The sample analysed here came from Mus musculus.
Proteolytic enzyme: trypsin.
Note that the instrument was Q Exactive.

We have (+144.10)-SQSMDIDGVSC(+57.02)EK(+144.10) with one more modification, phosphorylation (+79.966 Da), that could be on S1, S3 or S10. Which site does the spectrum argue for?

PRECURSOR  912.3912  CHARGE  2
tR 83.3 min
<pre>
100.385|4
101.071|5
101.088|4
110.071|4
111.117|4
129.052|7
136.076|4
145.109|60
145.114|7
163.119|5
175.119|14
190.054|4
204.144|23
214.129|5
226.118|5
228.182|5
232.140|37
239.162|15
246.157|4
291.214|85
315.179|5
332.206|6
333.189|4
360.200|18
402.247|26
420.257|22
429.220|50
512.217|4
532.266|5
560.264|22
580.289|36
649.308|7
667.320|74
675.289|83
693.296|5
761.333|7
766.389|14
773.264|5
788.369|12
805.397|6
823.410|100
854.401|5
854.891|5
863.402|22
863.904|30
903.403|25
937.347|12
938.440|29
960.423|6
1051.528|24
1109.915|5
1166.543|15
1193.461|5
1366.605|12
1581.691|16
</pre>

It sits on S3: (+144.10)-SQS(+79.97)MDIDGVSC(+57.02)EK(+144.10). b1 at 232.140 and b2 at 360.200 can be matched with the modification on S3, but not with it on S1. The site that agrees with y4 at 667.320, y6 at 823.410 and y7 at 938.440 is S3 and not S10.

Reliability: 99%
Peak annotations: immonium Q = 101.071, tag ion = 145.109, a1 = 204.144, b1 = 232.140, y1 = 291.214, a2 = 332.206, b2 = 360.200, y2-H2O = 402.247, y2 = 420.257, b3-H3PO4 = 429.220, b4-H3PO4 = 560.264, y3 = 580.289, y4-H2O = 649.308, y4 = 667.320, b5-H3PO4 = 675.289, y5 = 766.389, b5 = 773.264, b6-H3PO4 = 788.369, y6-H2O = 805.397, y6 = 823.410, precursor-H3PO4^2 = 863.402, precursor-H3PO4^2+i = 863.904, y7 = 938.440, b8-H3PO4 = 960.423, y8 = 1051.528, y9 = 1166.543, y11-H3PO4 = 1366.605